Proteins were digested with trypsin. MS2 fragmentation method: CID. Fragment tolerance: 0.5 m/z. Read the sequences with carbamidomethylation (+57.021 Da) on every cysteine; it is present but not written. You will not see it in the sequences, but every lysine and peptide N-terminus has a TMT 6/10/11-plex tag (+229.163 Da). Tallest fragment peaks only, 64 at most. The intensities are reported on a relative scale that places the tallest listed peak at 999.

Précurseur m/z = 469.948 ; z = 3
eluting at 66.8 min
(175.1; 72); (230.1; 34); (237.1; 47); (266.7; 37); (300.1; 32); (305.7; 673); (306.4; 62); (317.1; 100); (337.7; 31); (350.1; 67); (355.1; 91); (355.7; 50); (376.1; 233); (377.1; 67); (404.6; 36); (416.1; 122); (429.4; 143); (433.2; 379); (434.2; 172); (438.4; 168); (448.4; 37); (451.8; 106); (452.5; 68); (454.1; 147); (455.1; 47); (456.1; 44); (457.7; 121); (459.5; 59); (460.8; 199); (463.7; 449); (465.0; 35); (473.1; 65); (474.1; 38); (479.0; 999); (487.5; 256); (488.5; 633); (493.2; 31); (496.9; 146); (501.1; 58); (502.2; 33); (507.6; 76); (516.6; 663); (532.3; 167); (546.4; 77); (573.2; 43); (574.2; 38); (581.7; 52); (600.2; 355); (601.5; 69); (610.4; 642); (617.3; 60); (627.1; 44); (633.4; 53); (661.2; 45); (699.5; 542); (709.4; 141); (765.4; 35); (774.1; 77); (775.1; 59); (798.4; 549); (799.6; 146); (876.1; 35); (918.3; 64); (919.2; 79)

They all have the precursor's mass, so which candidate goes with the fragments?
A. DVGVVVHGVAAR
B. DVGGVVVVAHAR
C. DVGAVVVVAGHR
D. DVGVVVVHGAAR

The answer is A. Matched b and y fragment ions: 20 for A, 7 for B, 5 for C and 16 for D.

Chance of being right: 99%
Fragment matches:
175.1  y1+
317.1  y3+
416.1  y4+
610.4  y6+
305.7  y6++
709.4  y7+
355.1  y7++
404.6  y8++
454.1  y9++
532.3  y11++
501.1  b3+
600.2  b4+
798.4  b6+
496.9  b8++
546.4  b9++
581.7  b10++
617.3  b11++
300.1  y3-NH3+